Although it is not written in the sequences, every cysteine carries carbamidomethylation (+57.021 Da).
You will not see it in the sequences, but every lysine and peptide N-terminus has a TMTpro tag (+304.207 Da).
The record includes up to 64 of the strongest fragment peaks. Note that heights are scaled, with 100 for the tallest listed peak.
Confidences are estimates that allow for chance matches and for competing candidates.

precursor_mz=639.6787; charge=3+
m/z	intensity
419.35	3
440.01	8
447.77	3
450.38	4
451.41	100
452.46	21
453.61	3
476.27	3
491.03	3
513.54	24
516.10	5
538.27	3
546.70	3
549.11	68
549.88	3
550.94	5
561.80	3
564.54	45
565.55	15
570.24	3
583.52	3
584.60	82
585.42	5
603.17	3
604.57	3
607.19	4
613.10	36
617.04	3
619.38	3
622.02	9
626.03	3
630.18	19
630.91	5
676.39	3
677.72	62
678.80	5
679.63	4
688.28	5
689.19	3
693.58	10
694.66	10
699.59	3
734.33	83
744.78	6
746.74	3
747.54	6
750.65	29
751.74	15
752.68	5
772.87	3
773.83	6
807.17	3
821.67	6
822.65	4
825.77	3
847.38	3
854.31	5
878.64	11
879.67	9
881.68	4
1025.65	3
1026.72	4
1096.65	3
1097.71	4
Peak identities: y1 +K = 451.41, y2 +I = 564.54, y3 +E = 693.58, y4 +G = 750.65, y5 +A = 821.67, b1 +N = 419.35, b3 +PC = 676.39, b4 +A = 747.54, b5 +M = 878.64, b6 +F = 1025.65, b6^2 = 513.54, b7 +A = 1096.65, b7^2 = 549.11, b8^2 +A = 584.60, b9^2 +G = 613.10, b10^2 +E = 677.72, b11^2 +I = 734.33, y1+i = 452.46, y2+i = 565.55, y4+i = 751.74, y5+i = 822.65
Ranked matches: {"NPCAMFAAGEIK": "high, 99%"}
Error: -0.1 ppm; Bonds covered: 10 of 11; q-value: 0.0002; Protein match: Supervillin (SVIL, O95425); Protein's organism: Homo sapiens; Residues the ladder does not order: P2-C3

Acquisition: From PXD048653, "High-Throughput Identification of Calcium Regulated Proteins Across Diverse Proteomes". This one is from Homo sapiens. Recorded for this sample: strain: HEK293T; material: cell lysate, soluble fraction after heating; treatment: thermal gradient 42-62 °C (PISA). Peptides were produced with trypsin as the protease. Acquired on Orbitrap Eclipse with CID. Low-resolution MS/MS; allow 0.5 m/z on fragment masses.